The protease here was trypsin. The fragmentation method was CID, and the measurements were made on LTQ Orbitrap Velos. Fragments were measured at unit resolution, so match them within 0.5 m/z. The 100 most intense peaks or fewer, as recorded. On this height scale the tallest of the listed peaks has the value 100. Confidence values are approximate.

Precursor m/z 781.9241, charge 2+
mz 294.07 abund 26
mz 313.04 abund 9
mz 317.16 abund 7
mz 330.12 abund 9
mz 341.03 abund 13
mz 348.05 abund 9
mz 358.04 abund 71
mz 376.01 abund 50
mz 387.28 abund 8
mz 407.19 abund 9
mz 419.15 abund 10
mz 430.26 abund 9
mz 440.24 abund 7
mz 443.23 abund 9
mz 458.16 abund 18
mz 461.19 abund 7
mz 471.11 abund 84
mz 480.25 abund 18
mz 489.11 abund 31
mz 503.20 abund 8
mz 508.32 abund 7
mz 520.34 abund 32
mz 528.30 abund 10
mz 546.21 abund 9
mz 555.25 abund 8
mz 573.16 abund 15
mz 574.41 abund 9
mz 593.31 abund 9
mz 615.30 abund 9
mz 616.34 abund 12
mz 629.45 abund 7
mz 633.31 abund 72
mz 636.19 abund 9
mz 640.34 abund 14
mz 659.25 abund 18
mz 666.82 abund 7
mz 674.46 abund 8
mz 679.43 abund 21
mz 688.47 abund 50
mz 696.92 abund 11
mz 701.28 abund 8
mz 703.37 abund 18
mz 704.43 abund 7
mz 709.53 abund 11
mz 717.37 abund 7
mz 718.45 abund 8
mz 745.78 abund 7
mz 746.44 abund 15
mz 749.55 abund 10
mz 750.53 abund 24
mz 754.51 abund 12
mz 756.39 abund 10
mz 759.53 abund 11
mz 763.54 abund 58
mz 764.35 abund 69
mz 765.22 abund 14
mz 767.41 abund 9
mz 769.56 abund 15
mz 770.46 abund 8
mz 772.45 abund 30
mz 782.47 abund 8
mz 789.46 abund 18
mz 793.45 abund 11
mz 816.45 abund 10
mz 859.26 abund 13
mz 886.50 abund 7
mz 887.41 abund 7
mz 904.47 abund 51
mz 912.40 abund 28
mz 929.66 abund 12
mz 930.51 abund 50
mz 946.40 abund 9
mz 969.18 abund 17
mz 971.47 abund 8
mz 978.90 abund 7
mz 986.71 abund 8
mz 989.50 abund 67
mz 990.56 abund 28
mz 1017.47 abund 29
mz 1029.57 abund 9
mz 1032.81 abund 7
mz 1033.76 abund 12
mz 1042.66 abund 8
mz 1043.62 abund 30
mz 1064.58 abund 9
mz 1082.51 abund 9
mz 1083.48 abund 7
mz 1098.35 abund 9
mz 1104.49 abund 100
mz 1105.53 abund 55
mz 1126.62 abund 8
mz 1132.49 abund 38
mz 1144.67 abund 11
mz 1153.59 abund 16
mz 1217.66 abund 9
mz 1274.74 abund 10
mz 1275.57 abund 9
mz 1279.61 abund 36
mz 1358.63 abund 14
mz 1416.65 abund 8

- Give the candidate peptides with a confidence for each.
  GLLFDLDGVLTNSAK (confidence 99%)

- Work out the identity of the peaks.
  - 419.15: y4
- 520.34: y5
- 633.31: y6
- 789.46: y8
- 904.47: y9
- 1017.47: y10
- 1132.49: y11
- 1279.61: y12
- 640.34: y12++
- 696.92: y13++
- 546.21: b5
- 659.25: b6
- 930.51: b9
- 1043.62: b10
- 1144.67: b11
- 1416.65: b14
- 503.20: y5-NH3
- 615.30: y6-H2O
- 616.34: y6-NH3
- 886.50: y9-H2O
- 887.41: y9-NH3
- 528.30: b5-H2O
- 756.39: b7-H2O
- 912.40: b9-H2O
- 1126.62: b11-H2O

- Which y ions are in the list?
  y4, y5, y6, y8, y9, y10, y11, y12 and y13.

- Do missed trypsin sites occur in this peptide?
  Zero missed sites.